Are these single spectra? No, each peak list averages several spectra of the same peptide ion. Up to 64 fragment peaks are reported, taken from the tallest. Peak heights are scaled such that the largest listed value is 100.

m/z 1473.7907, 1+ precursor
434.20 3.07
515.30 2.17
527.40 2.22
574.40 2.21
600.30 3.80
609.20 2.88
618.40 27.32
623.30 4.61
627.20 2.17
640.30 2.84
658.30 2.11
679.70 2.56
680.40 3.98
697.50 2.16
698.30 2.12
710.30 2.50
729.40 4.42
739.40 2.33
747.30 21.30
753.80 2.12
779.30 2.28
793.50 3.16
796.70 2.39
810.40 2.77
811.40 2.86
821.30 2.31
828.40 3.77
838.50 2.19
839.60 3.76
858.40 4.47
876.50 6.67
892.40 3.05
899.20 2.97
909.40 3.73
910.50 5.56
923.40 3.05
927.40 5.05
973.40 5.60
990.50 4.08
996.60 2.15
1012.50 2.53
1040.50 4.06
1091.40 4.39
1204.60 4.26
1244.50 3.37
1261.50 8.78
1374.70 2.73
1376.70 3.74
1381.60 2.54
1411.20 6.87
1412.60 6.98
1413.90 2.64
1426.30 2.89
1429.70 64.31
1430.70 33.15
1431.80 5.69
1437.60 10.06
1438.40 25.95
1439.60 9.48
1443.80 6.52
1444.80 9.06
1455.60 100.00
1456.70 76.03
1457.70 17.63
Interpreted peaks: y6 at 618.40, y7 at 747.30, y12 at 1261.50, precursor-H2O at 1455.60
Best candidate: VIGITNEEAISTAR (0.99)
PTMs: none; Formula: C62H108N18O23; Share of listed intensity explained: 27%; Protein match: Cysteine synthase A (cysK, P0ABK5); Position in protein: 247-260; Organism: Escherichia coli; Order not shown by the fragments: V1-I2, G3-E7, A9-R14

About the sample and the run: The sample was sourced from Escherichia coli. Fragmentation: CID. Fragment tolerance: 0.5 m/z.